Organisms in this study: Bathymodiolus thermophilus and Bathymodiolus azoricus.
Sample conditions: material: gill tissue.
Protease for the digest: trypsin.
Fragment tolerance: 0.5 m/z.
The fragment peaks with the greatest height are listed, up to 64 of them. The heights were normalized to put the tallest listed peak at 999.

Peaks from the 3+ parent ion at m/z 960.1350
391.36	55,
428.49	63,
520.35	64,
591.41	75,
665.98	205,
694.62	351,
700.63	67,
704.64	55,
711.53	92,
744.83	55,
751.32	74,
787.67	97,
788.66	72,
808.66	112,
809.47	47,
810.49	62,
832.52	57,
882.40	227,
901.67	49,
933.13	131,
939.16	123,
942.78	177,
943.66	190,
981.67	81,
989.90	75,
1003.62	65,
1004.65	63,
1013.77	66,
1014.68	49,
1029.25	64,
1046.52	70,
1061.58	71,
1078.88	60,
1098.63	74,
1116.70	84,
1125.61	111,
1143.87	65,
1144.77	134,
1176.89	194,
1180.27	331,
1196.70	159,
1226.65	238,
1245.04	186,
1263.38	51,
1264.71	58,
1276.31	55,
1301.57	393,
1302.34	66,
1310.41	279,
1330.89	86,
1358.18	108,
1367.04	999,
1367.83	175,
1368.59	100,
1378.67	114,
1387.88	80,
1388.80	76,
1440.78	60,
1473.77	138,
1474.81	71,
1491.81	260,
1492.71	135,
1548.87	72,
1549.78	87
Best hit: ASVAVVDDDMIFDIGPDSAQQLAEIMK [secure, 99%]
Mods: none
Calculated mass: 2877.3776 Da
Mass error: +1.9 ppm
Intensity explained: 57%
Observed mass: 2877.383 Da
Assigned peaks: y3 = 391.36, y4 = 520.35, y5 = 591.41, y7 = 832.52, y12 = 1330.89, y12 2+ = 665.98, y13 = 1387.88, y13 2+ = 694.62, y15 2+ = 808.66, y16 2+ = 882.40, y19 2+ = 1061.58, y21 2+ = 1176.89, b10 = 1003.62, b11 = 1116.70, b13 = 1378.67, b14 = 1491.81, b15 = 1548.87, b22 2+ = 1144.77, b23 2+ = 1180.27, b24 2+ = 1245.04, b25 2+ = 1301.57, b26 2+ = 1367.04, b11-H2O = 1098.63, b14-H2O = 1473.77, y13 M+1 = 1388.80, b14-H2O M+1 = 1474.81, b14 M+1 = 1492.71